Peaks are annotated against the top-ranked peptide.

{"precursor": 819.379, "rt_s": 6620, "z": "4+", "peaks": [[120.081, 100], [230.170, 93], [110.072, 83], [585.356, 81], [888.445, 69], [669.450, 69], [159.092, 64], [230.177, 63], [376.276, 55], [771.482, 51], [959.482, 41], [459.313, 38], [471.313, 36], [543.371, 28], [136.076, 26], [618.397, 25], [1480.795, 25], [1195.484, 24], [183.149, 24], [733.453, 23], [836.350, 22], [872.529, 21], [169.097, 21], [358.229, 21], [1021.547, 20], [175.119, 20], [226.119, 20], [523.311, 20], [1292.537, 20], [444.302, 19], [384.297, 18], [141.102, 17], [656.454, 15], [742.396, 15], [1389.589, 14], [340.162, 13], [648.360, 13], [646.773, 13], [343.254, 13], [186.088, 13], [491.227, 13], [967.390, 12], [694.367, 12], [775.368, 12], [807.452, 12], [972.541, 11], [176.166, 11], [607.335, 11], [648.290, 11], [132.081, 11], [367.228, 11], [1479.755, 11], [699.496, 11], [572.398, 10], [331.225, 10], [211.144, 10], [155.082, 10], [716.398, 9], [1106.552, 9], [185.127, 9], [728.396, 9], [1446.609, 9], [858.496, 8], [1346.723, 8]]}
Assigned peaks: 175.119 [y1], 648.290 [y5], 836.350 [y7], 967.390 [y8], 1195.484 [y10], 1292.537 [y11], 646.773 [y11^2+], 1389.589 [y12], 1446.609 [y13], 358.229 [b2], 471.313 [b3], 585.356 [b4], 716.398 [b5], 888.445 [b7], 959.482 [b8], 1106.552 [b9], 226.119 [int(PAG)], 340.162 [int(PAGN)], 120.081 [immonium F], 230.170 [tag ion]
Candidate peptides: {"(tmt)-GAINMGDAFSPAPAGNQGPPPMMGMNMNNR": "99%"}
Calculated monoisotopic mass: 3273.4813 Da; Intensity explained: 39%; Neutral mass: 3273.487 Da; Order not fixed by the main ion series: G1-A2, G6-D7, S10-Q17, P21-M22, G24-M25, N26-N29

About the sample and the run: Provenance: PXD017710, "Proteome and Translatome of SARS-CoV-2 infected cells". Sample source (organism): Homo sapiens. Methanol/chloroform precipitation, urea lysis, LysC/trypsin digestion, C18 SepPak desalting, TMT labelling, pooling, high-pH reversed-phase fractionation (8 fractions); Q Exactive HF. Recorded for this sample: run type: fraction series; material: cells; fraction: 7. Protein digestion was performed with trypsin. Measured on Q Exactive HF (HCD).